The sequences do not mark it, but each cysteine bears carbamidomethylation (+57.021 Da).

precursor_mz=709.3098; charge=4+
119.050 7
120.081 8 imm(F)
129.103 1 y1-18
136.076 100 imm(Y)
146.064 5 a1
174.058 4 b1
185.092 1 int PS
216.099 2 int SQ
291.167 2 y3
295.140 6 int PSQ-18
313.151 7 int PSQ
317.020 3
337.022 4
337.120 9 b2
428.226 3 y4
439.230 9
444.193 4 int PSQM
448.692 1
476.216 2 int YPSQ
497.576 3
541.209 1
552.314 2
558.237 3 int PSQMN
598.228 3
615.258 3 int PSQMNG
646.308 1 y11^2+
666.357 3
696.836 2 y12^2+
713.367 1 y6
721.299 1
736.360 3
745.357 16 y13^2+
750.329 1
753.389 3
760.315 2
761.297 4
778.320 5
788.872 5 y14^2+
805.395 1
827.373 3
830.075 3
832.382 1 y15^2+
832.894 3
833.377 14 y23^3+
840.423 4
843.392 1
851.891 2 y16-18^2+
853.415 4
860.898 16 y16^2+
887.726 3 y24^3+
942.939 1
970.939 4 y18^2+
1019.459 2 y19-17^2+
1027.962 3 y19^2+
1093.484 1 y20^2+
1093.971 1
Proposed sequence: (ac)-MYPSQMNGYGSSPTFSQTDREHGSK, 0.99
Modifications: acetylation on the N-terminus
Monoisotopic mass: 2833.2072 Da
Share of listed intensity explained: 75%
Cleavages seen: 14 of 24
Stretches of unproven order: P3-Q5, G8-Y9, F15-D19, R20-E21, G23-K25

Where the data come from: Sample: Homo sapiens. Fragmentation mode: HCD.